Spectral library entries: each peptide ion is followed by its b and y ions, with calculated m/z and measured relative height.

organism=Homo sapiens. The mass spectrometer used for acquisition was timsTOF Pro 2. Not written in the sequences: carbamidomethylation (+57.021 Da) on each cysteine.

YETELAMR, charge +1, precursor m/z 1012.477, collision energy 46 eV
394.1609 (91.7) b3
490.2806 (56.0) y4
523.2035 (100.0) b4
720.3709 (50.4) y6
838.3651 (56.0) b7

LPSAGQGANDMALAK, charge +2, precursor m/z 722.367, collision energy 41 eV
218.1499 (38.7) y2
298.1761 (60.4) b3
402.2711 (27.5) y4
533.3116 (27.0) y5
554.2933 (12.6) b6
611.3148 (35.1) b7
648.3385 (100.0) y6
762.3815 (48.7) y7
833.4186 (23.4) y8
890.4400 (67.1) y9
911.4218 (29.7) b10
1018.4986 (46.9) y10
1075.5200 (42.3) y11
1113.4994 (36.5) b12
1146.5571 (14.0) y12
1233.5892 (45.5) y13
1297.6205 (14.9) b14

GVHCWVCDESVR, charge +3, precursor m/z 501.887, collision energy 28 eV
294.1561 (40.7) b3
361.2194 (39.0) y3
383.1634 (57.3) y6++
454.1867 (41.4) b4
490.2620 (72.6) y4
605.2889 (100.0) y5
640.2661 (46.8) b5
739.3345 (17.6) b6
765.3196 (51.2) y6
864.3880 (21.0) y7

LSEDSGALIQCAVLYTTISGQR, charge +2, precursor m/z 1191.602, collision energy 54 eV
360.1990 (24.7) y3
445.1929 (40.4) b4
447.2310 (57.5) y4
532.2249 (19.2) b5
560.3151 (25.1) y5
589.2464 (35.3) b6
660.2835 (100.0) b7
661.3628 (27.2) y6
762.4105 (52.3) y7
773.3676 (50.6) b8
886.4517 (4.7) b9
925.4738 (3.8) y8
1014.5102 (37.5) b10
1038.5579 (34.9) y9
1137.6262 (15.3) y10
1174.5409 (8.9) b11
1208.6633 (31.5) y11
1245.5780 (60.8) b12
1368.6940 (8.5) y12

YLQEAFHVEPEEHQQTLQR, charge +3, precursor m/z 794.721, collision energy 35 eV
277.1547 (91.6) b2
405.2133 (37.1) b3
416.2616 (49.3) y3
455.7463 (63.4) y7++
517.3093 (45.1) y4
520.2676 (36.2) y8++
534.2559 (21.1) b4
605.2930 (31.4) b5
607.7957 (24.9) b10++
633.3153 (100.0) y10++
645.3679 (56.3) y5
672.3170 (57.8) b11++
697.8366 (58.2) y11++
747.3708 (97.2) y12++
752.3614 (17.8) b6
773.4265 (64.8) y6
805.3677 (35.7) b13++
815.9003 (43.7) y13++
869.3970 (58.7) b14++
889.4203 (42.7) b7
889.4344 (93.9) y14++
910.4854 (47.4) y7
924.9530 (93.9) y15++
933.4263 (4.2) b15++
983.9501 (58.2) b16++
988.4887 (40.4) b8
989.4743 (36.2) y16++
1039.5280 (35.2) y8
1040.4922 (46.9) b17++
1053.5035 (89.2) y17++
1104.5215 (31.4) b18++
1117.5312 (25.3) b9
1168.5706 (39.4) y9
1265.6233 (96.2) y10
1472.6692 (18.8) b12
1493.7343 (20.2) y12

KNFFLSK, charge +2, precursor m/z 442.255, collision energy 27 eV
234.1448 (52.7) y2
347.2289 (51.2) y3
390.2136 (96.0) b3
494.2973 (65.3) y4
641.3657 (100.0) y5
650.3661 (76.4) b5
737.3981 (48.8) b6
755.4086 (77.9) y6

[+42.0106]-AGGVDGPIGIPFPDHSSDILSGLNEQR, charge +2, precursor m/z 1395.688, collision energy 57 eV
303.1775 (100.0) y2
442.1932 (48.5) b5
709.3516 (67.3) b8
766.3730 (36.6) b9
803.4006 (43.6) y7
879.4570 (71.3) b10
1144.5957 (73.3) y10
1667.7983 (44.6) y15

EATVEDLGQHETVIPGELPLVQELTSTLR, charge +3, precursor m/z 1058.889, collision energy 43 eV
401.2031 (54.6) b4
476.2827 (45.0) y4
530.2457 (23.6) b5
577.3304 (38.0) y5
628.8641 (100.0) y11++
655.7966 (39.1) b12++
685.4061 (29.8) y12++
690.4145 (20.9) y6
758.3567 (25.2) b7
761.8728 (28.7) b14++
810.3992 (40.7) b15++
819.4570 (7.0) y7
826.9645 (82.2) y15++
883.5065 (27.1) y16++
903.4312 (56.2) b17++
947.5156 (15.5) y8
959.9733 (39.1) b18++
1046.5841 (37.2) y9
1114.5759 (30.2) b21++
1159.6681 (12.8) y10
1256.7208 (19.0) y11
1409.6543 (27.1) b13
1522.7384 (26.0) b14

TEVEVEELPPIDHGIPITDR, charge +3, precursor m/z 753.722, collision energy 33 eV
330.1660 (47.1) b3
459.2086 (100.0) b4
558.2770 (72.1) b5
568.8066 (96.5) y10++
601.3304 (65.7) y5
617.3329 (69.2) y11++
665.8593 (73.8) y12++
687.3196 (40.1) b6
722.4014 (70.9) y13++
771.4359 (49.4) y7
786.9227 (73.2) y14++
816.3622 (40.7) b7
851.4440 (91.3) y15++
900.9781 (51.8) y16++
908.4948 (71.5) y8
929.4462 (74.4) b8
965.4995 (65.7) y17++
1015.0337 (54.6) y18++
1233.6586 (44.8) y11
1330.7114 (37.2) y12

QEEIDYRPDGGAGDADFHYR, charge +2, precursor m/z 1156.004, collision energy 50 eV
622.3096 (100.0) y4
808.3737 (55.3) y6
1146.5062 (75.9) b9
1377.5818 (6.4) y13
1503.6346 (20.6) b14

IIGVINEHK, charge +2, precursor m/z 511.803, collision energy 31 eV
284.1717 (14.7) y2
284.1969 (9.5) b3
413.2143 (15.2) y3
527.2573 (37.3) y4
640.3413 (22.8) y5
739.4097 (21.8) y6
739.4349 (13.5) b7
796.4312 (100.0) y7
909.5153 (11.6) y8

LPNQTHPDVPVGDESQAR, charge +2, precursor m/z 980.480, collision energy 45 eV
461.2467 (37.1) y4
554.2933 (14.3) b5
590.2892 (47.9) y5
691.3522 (100.0) b6
705.3162 (41.4) y6
762.3376 (58.6) y7
861.4061 (55.7) y8
903.4319 (57.9) b8
958.4589 (23.6) y9
1002.5003 (86.4) b9
1057.5272 (45.0) y10
1269.6069 (45.0) y12

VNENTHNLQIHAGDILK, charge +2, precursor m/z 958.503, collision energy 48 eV
343.1612 (95.2) b3
545.3293 (93.6) y5
616.3665 (68.6) y6
695.3107 (50.0) b6
753.4254 (72.6) y7
866.5094 (58.1) y8
922.4377 (40.3) b8
994.5680 (54.8) y9
1050.4963 (77.4) b9
1107.6521 (67.7) y10
1163.5803 (100.0) b10
1300.6393 (41.1) b11

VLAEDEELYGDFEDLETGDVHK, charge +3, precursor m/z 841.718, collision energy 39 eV
284.1717 (86.7) y2
284.1969 (39.8) b3
383.2401 (23.2) y3
413.2395 (29.9) b4
507.2485 (88.1) y9++
528.2664 (100.0) b5
555.2885 (61.6) y5
645.3041 (84.8) y11++
656.3362 (66.4) y6
657.3090 (58.3) b6
731.3282 (70.6) y13++
785.3788 (89.6) y7
786.3516 (42.2) b7
812.8599 (56.4) y14++
869.4020 (31.3) y15++
898.4629 (41.7) y8
899.4357 (4.7) b8
933.9232 (29.4) y16++
998.4445 (57.8) y17++
1013.4898 (77.7) y9
1055.9580 (41.7) y18++
1062.4990 (28.9) b9
1120.4794 (35.5) y19++
1142.5323 (26.1) y10
1155.9979 (48.8) y20++
1234.5474 (50.2) b11
1289.6008 (50.7) y11
1461.6492 (27.0) y13
1624.7125 (40.7) y14